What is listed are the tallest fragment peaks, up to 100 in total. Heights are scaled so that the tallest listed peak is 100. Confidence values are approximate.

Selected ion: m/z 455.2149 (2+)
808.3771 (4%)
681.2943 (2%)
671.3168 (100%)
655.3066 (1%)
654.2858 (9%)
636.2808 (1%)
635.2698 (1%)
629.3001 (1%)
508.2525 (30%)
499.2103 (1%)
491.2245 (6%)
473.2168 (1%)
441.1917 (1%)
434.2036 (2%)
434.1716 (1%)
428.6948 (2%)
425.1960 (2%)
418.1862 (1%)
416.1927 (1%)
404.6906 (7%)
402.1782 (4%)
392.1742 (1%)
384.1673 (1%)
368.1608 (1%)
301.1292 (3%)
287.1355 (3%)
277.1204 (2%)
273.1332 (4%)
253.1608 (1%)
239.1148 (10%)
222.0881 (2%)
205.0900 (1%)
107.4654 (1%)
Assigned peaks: y4 = 508.2525, y5 = 671.3168, y6 = 808.3771, y6++ = 404.6906, b2 = 239.1148, b3 = 402.1782, b6++ = 368.1608, y2-NH3 = 287.1355, y3-NH3 = 434.2036, y4-NH3 = 491.2245, y5-NH3 = 654.2858, b3-H2O = 384.1673, b4-H2O = 441.1917, HY-CO internal = 273.1332, FE internal = 277.1204, HY internal = 301.1292
Sequence: THYGFER
Match probability: 0.98
Modifications: none
Elemental formula: C41H56N12O12
Intensity explained: 89%
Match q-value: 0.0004
Residues the ladder does not order: G4-E6

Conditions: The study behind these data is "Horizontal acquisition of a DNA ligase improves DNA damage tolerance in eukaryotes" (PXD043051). Species of origin: Adineta vaga. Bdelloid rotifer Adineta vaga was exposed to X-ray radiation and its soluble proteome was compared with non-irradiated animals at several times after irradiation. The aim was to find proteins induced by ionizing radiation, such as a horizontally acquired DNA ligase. Conditions of this sample: material: whole animal soluble protein extract. Cleaved with trypsin. The measurements were made on timsTOF Pro.